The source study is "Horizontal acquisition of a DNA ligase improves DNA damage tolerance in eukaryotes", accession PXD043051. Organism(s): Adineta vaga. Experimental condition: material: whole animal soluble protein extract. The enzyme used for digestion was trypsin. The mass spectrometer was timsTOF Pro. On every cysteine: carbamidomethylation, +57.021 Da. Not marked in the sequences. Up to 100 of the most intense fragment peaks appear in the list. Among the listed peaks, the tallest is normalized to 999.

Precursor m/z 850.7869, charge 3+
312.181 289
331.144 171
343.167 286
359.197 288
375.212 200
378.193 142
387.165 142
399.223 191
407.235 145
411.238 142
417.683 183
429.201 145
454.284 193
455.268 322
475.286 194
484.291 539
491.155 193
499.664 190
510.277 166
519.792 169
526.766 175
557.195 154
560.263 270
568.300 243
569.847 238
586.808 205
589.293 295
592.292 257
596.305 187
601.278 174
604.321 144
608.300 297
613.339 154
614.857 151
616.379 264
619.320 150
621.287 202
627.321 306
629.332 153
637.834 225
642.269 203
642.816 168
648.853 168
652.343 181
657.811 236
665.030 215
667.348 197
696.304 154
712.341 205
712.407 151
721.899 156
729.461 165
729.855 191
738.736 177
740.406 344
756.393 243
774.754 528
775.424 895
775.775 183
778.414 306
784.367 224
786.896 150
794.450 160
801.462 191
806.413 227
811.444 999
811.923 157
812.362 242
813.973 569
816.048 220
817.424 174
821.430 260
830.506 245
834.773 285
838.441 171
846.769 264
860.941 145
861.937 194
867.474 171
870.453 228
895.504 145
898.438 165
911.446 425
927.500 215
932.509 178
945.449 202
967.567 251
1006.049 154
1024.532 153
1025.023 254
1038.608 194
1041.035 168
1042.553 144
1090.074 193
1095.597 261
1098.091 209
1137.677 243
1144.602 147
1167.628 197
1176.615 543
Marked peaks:
mz,ion
399.22,b4+
475.29,y9-H2O++
484.29,y9++
616.38,y6+
657.81,b12++
696.30,b6+
729.46,y7+
774.75,y22+++
813.97,y16++
830.51,y8+
860.94,b16++
911.45,b17++
967.57,y9+
1024.53,b19++
1038.61,y10+
1137.68,y11+
Assignment: IDLGCHIDGYVAVVAHTLIVGATR [90%]
PTMs: only the fixed ones | Monoisotopic mass: 2549.3424 Da | Precursor mass error: -1.4 ppm | Share of listed intensity explained: 19% | Cleavages seen: 12 of 23 | Measured neutral mass: 2549.339 Da